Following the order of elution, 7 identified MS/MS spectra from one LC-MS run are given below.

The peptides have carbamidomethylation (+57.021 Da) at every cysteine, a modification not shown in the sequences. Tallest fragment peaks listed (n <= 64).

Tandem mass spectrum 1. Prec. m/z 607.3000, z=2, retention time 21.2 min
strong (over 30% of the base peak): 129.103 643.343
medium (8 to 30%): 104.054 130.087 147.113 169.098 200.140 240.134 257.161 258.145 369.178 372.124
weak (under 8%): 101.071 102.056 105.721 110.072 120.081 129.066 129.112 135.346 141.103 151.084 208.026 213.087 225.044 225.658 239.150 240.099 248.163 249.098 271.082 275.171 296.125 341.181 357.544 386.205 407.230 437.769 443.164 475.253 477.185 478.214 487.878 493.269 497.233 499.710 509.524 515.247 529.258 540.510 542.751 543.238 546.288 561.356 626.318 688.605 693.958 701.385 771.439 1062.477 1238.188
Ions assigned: 147.113 [y1 +K], 275.171 [y2 +Q], 475.253 [y4 +AE], 546.288 [y5 +A], 643.343 [y6 +P], 771.439 [y7 +K], 372.124 [b3 +[-17.0265]-QEM], 443.164 [b4 +A], 129.103 [y1-H2O], 130.087 [y1-NH3], 257.161 [y2-H2O], 258.145 [y2-NH3], 386.205 [y3-H2O], 529.258 [y5-NH3], 626.318 [y6-NH3], 213.087 [a2], 141.103 [int(PA-CO)], 169.098 [int(PA)], 200.140 [int(AK)], 240.134 [int(PAA)], 369.178 [int(PAAE)], 101.071 [immonium Q], 102.056 [immonium E], 104.054 [immonium M]
Suggested sequence: [-17.0265]-QEMAKPAAEQK (99%)
Modifications: cyclisation to pyroglutamate on the N-terminus
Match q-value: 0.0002
Protein match: 34 kDa membrane antigen (HMPREF9195_02240, A0AA87NND5)

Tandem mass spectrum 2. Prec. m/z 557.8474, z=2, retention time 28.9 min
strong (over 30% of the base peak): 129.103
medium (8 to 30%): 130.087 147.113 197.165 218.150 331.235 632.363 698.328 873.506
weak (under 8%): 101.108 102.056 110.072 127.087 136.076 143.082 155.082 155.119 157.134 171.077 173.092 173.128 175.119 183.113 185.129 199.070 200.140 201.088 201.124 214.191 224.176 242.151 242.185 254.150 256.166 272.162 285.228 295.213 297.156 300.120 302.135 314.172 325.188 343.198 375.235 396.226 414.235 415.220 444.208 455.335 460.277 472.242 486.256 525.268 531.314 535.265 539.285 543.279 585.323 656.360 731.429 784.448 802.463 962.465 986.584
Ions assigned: 147.113 [y1 +K], 218.150 [y2 +A], 331.235 [y3 +L], 460.277 [y4 +E], 531.314 [y5 +A], 632.363 [y6 +T], 731.429 [y7 +V], 802.463 [y8 +A], 873.506 [y9 +A], 986.584 [y10 +I], 242.185 [b2 +KI], 784.448 [b8], 129.103 [y1-H2O], 130.087 [y1-NH3], 200.140 [y2-H2O], 201.124 [y2-NH3], 224.176 [b2-H2O], 295.213 [b3-H2O], 101.108 [a1], 214.191 [a2], 285.228 [a3], 242.151 [int(AAV)], 254.150 [int(AVT-H2O)], 256.166 [int(IAA)], 272.162 [int(AVT)], 302.135 [int(TAE)], 314.172 [int(AEL)], 343.198 [int(AAVT)], 415.220 [int(TAEL)], 102.056 [immonium E]
Suggested sequence: KIAAVTAELAK (99%)
Modifications: none
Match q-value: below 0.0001
Protein match: Chaperone protein ClpB (clpB, A0AA87TF51)

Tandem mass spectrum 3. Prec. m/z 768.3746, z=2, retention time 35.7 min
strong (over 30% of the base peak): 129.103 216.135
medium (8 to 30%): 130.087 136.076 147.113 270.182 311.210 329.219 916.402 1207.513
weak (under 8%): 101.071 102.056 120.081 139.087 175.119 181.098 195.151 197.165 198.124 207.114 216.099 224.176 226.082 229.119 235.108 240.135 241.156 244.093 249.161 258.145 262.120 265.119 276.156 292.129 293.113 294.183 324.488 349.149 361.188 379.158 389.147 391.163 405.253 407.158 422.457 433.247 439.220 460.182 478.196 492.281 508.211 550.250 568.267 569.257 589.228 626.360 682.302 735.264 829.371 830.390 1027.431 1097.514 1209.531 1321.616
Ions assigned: 147.113 [y1 +K], 276.156 [y2 +E], 439.220 [y3 +Y], 568.267 [y4 +E], 682.302 [y5 +N], 829.371 [y6 +F], 916.402 [y7 +S], 1207.513 [y9 +YQ], 216.135 [b2 +SK], 329.219 [b3 +L], 492.281 [b4 +Y], 1097.514 [b9], 129.103 [y1-H2O], 130.087 [y1-NH3], 258.145 [y2-H2O], 550.250 [y4-H2O], 1027.431 [y8-NH3], 198.124 [b2-H2O], 311.210 [b3-H2O], 207.114 [int(SF-CO)], 216.099 [int(QS)], 226.082 [int(NE-H2O)], 235.108 [int(SF)], 244.093 [int(NE)], 262.120 [int(FN)], 265.119 [int(EY-CO)], 292.129 [int(YQ)], 293.113 [int(EY)], 349.149 [int(SFN)], 379.158 [int(YQS)], 389.147 [int(NEY-H2O)], 391.163 [int(FNE)], 405.253 [int(KLY)], 407.158 [int(NEY)], 478.196 [int(SFNE)], 101.071 [immonium Q], 102.056 [immonium E], 120.081 [immonium F], 136.076 [immonium Y]
Suggested sequence: SKLYQSFNEYEK (99%)
Modifications: none
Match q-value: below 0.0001
Protein match: ADP-ribosylglycohydrolase (HMPREF9195_01188, A0AA87NMG5)

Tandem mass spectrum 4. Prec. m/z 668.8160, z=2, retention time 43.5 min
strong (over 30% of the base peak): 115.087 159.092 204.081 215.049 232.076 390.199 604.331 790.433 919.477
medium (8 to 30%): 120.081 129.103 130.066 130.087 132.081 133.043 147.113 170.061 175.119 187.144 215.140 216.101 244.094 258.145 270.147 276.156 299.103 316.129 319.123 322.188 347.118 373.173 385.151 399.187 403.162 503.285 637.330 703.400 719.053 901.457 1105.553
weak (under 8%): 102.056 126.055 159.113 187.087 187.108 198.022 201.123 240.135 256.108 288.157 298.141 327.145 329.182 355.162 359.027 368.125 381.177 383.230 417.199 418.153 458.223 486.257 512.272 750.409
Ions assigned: 147.113 [y1 +K], 276.156 [y2 +E], 390.199 [y3 +N], 503.285 [y4 +L], 604.331 [y5 +T], 703.400 [y6 +V], 790.433 [y7 +S], 919.477 [y8 +E], 1105.553 [y9 +W], 232.076 [b2 +AC], 418.153 [b3 +W], 129.103 [y1-H2O], 130.087 [y1-NH3], 258.145 [y2-H2O], 373.173 [y3-NH3], 486.257 [y4-NH3], 901.457 [y8-H2O], 204.081 [a2], 159.113 [int(SV-CO)], 187.108 [int(SV)], 187.144 [int(TL-CO)], 201.123 [int(VT)], 215.140 [int(TL)], 244.094 [int(NE)], 270.147 [int(SVT-H2O)], 288.157 [int(SVT)], 316.129 [int(WE)], 319.123 [int(CW-CO)], 329.182 [int(TLN)], 347.118 [int(CW)], 385.151 [int(WES-H2O)], 403.162 [int(WES)], 417.199 [int(ESVT)], 458.223 [int(TLNE)], 102.056 [immonium E], 133.043 [immonium C(cam)], 159.092 [immonium W]
Suggested sequence: ACWESVTLNEK (99%)
Modifications: only the fixed ones
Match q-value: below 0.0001
Protein match: CRISPR-associated endoribonuclease cas2 (HMPREF9195_01713, A0AA87NQI4)

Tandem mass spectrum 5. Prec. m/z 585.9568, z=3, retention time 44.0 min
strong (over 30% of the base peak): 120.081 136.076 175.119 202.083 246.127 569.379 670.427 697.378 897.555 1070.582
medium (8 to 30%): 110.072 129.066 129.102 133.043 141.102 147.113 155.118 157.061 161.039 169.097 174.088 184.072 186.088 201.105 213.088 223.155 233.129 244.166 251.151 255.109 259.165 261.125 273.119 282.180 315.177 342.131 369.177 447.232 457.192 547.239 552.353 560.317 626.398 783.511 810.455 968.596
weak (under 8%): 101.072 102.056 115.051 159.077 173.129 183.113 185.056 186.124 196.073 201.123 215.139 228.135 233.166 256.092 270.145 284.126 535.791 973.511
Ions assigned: 175.119 [y1 +R], 447.232 [y4 +GNT], 560.317 [y5 +I], 697.378 [y6 +H], 810.455 [y7 +I], 973.511 [y8 +Y], 1070.582 [y9 +P], 535.791 [y9^2+], 133.043 [a1], 246.127 [a2], 282.180 [int(IAP)], 284.126 [int(APD)], 342.131 [int(PDE)], 102.056 [immonium E], 110.072 [immonium H], 136.076 [immonium Y]
Suggested sequence: CIAPDEPYIHIGNTR (99%)
Modifications: only the fixed ones
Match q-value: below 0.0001
Protein match: Metallo-beta-lactamase domain-containing protein (HMPREF9195_02188, A0AA87TDZ6)
Likely co-fragmented peptide: NSANLTPAILR, charge 2, m/z 585.34; its peaks: 202.083 [b2], 273.119 [b3], 569.379 [y5], 670.427 [y6], 783.511 [y7], 897.555 [y8], 968.596 [y9]

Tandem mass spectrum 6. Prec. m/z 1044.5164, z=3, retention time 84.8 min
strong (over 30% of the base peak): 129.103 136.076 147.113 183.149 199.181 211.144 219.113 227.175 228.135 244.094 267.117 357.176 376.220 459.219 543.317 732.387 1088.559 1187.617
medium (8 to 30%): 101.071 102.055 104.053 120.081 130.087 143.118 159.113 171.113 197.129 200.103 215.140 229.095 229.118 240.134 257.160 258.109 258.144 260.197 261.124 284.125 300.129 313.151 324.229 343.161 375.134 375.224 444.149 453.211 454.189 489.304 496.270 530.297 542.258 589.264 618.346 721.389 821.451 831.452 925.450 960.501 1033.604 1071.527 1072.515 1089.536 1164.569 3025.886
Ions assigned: 147.113 [y1 +K], 376.220 [y3 +TQ], 489.304 [y4 +I], 618.346 [y5 +E], 732.387 [y6 +N], 831.452 [y7 +V], 960.501 [y8 +E], 1088.559 [y9 +Q], 1187.617 [y10 +V], 227.175 [b2 +II], 129.103 [y1-H2O], 130.087 [y1-NH3], 257.160 [y2-H2O], 258.144 [y2-NH3], 1071.527 [y9-NH3], 199.181 [a2], 200.103 [int(AAG)], 228.135 [int(GAV)], 300.129 [int(NNA)], 343.161 [int(EVN)], 357.176 [int(VQE)], 375.134 [int(MNE)], 101.071 [immonium Q], 102.055 [immonium E], 104.053 [immonium M]
Suggested sequence: IITDSMNEMAAGAVQINNAVQEVNEITQK (90%)
Modifications: none
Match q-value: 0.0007
Protein match: Methyl-accepting chemotaxis protein (HMPREF9195_00557, A0AA87TFQ9)

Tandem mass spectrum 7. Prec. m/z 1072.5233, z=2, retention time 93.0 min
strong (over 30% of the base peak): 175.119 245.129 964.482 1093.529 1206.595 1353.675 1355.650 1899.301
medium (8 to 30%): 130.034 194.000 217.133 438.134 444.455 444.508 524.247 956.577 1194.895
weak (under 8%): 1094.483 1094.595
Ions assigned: 175.119 [y1 +R], 524.247 [y4 +AYD], 964.482 [y9], 1093.529 [y10 +E], 1206.595 [y11 +L], 1353.675 [y12 +F], 217.133 [int(PF-CO)], 245.129 [int(PF)]
Suggested sequence: GTSDSPFVFLEQAVAAAYDR (90%)
Modifications: none
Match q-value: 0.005
Protein match: Uncharacterized protein (HMPREF9195_02089, A0AA87TE81)

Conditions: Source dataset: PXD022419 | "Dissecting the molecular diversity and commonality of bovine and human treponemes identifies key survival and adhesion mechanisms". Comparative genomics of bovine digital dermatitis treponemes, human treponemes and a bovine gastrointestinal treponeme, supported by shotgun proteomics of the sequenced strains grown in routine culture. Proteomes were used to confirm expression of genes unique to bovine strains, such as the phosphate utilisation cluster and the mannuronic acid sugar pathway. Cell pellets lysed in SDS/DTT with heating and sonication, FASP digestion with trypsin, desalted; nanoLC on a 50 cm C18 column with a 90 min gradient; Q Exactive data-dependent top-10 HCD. Recorded for this sample: material: cell pellet. Enzyme used for proteolysis: trypsin. Note that the instrument was Q Exactive.